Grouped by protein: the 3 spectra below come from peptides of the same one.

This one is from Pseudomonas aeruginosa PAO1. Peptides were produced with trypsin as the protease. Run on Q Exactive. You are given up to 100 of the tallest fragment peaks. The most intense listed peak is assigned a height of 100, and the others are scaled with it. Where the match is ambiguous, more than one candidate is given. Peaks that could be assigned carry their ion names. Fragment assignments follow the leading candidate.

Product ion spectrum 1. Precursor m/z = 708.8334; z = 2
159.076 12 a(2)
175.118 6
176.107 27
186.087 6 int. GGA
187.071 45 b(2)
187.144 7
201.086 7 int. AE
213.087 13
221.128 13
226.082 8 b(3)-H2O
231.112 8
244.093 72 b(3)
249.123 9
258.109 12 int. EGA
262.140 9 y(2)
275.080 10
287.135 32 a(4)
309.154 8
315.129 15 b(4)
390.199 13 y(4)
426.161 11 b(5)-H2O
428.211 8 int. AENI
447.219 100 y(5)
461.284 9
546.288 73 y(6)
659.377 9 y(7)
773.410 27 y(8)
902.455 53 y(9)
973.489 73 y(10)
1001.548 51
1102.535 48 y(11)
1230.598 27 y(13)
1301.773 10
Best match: GEGAEAENIVGGADK, probability 99%

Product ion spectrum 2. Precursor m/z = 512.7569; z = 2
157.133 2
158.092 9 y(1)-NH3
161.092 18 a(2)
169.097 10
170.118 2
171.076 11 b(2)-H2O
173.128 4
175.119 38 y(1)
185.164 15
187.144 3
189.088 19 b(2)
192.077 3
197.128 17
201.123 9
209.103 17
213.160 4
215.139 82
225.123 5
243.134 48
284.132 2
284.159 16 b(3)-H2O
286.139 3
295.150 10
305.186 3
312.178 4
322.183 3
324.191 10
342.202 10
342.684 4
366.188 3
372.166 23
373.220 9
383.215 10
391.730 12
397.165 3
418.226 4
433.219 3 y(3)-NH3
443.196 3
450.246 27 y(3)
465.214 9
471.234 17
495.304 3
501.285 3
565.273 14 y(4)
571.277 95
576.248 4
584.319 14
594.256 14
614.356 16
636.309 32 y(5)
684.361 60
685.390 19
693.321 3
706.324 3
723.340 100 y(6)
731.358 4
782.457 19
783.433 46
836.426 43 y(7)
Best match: STLSADQFR, probability 99%
Likely interfering peptide: EIVIGMAHR/2 at m/z 513.28, with b(2) 243.134, y(2) 312.178, b(3) 342.202, y(3) 383.215, y(5) 571.277, y(6) 684.361, y(7) 783.433

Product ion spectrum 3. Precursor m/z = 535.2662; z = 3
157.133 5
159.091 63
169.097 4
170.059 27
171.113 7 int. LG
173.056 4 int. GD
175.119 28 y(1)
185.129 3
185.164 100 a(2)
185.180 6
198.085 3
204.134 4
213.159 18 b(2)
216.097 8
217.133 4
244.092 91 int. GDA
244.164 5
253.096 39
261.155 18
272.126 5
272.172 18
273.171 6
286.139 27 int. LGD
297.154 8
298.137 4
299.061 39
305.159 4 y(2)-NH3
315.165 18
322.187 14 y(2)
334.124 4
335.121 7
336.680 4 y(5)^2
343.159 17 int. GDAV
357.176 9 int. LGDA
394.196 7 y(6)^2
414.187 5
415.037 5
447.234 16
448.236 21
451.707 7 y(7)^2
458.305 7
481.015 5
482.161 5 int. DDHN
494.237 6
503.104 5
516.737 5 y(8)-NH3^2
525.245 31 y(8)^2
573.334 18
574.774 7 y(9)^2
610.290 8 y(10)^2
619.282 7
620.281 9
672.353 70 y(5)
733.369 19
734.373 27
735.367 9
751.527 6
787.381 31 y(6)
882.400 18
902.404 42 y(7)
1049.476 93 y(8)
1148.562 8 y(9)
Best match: VLGDAVFDDHNVFR, probability 99%

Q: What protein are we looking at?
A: site-specific DNA-methyltransferase (adenine-specific) (PA2735, Q9I0A7).

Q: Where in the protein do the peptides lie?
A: GEGAEAENIVGGADK (284-298), STLSADQFR (299-307), VLGDAVFDDHNVFR (621-634).

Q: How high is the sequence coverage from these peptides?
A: 38 of 792 residues; coverage 5%.